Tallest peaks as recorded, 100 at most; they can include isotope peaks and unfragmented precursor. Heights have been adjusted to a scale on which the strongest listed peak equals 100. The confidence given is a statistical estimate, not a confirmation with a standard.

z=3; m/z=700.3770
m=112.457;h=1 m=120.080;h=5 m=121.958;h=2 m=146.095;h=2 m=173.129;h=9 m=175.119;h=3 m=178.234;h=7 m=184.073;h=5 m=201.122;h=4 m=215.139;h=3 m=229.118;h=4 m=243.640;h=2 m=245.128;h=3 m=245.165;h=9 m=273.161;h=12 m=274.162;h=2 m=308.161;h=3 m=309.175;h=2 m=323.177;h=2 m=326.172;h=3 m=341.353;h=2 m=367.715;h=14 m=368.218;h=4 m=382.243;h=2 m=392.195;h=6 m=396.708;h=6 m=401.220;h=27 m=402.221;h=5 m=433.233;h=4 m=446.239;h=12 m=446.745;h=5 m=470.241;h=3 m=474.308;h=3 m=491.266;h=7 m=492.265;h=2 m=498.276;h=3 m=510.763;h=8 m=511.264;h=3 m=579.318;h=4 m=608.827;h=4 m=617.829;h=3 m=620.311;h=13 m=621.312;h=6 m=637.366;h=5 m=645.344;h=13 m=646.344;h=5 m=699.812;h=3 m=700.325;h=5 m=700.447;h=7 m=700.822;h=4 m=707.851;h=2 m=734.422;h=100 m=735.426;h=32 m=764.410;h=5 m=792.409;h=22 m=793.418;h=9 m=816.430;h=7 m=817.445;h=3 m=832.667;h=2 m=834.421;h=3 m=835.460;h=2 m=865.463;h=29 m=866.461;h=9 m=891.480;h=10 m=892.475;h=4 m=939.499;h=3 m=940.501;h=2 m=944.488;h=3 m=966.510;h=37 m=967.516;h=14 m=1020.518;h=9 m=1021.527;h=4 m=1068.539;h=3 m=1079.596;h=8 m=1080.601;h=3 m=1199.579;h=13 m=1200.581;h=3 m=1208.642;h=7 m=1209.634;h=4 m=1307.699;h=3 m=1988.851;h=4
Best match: (+26.02)-VFQPFFVELTMPYSVIR (confidence 85%)
Mods: an acetaldehyde adduct on the N-terminus; Calculated mass: 2098.0962 Da; Precursor error: +6.2 ppm; Intensity explained: 72%; Cleavages seen: 13 of 16; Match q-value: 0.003; Neutral mass: 2098.109 Da; Order taken from the database: V1-F2, S14-I16
Assignments: 734.422 y6, 966.510 y8, 735.426 y6 M+1, 865.463 y7, 401.220 b3, 792.409 b6, 367.715 y6^2, 967.516 y8 M+1, 645.344 b5, 620.311 int(PFFVE), 273.161 b2, 891.480 b7, 793.418 b6 M+1, 245.165 a2, 866.461 y7 M+1, 1020.518 b8, 1079.596 y9, 1208.642 y10, 491.266 int(PFFV), 392.195 int(PFF), 621.312 int(PFFVE) M+1, 646.344 b5 M+1, 637.366 y5, 402.221 b3 M+1, 120.080 immonium F, 433.233 y7^2, 368.218 y6^2 M+1, 201.122 int(VE-28), 229.118 int(VE), 1021.527 b8 M+1, 215.139 int(LT), 1080.601 y9 M+1, 498.276 b4, 474.308 y4, 175.119 y1, 245.128 int(PF), 1307.699 y11, 492.265 int(PFFV) M+1, 274.162 b2 M+1

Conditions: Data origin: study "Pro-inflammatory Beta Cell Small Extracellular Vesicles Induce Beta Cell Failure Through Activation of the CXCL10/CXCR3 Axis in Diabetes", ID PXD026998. The biological source of the sample is Mus musculus. The sample: strain: MIN6; material: small extracellular vesicles from beta cells; treatment: pro-inflammatory cytokines. Cleavage enzyme: trypsin. Instrument: Orbitrap Fusion Lumos; fragmentation: HCD.